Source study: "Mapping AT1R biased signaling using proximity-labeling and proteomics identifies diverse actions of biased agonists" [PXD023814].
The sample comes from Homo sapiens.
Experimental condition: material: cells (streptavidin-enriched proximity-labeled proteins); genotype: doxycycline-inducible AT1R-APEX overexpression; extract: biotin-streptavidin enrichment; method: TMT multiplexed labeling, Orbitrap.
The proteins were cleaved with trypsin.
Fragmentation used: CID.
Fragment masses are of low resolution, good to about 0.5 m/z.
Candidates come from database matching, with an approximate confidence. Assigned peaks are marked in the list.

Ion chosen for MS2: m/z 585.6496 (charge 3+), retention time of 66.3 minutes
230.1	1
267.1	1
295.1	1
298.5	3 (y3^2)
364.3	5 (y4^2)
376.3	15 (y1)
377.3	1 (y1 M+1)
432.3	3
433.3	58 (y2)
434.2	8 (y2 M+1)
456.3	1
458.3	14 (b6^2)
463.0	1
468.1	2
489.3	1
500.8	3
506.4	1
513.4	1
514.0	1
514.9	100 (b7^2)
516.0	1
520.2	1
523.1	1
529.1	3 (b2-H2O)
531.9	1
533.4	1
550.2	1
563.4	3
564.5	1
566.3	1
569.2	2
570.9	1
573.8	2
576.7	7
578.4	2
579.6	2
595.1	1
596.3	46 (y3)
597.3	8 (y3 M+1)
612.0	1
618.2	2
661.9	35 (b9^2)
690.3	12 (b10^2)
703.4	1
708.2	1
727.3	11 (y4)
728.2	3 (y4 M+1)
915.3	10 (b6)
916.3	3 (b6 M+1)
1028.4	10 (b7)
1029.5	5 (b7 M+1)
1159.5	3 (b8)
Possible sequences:
* [TMT6plex]-WMAPEAIMYGK[TMT6plex], very high, 99%
Elemental formula: C76[13C]8H129N15[15N]2O19S2
Monoisotopic mass: 1753.9301 Da
Organism: Homo sapiens
Observed mass: 1753.927 Da
Order not shown by the fragments: W1-A6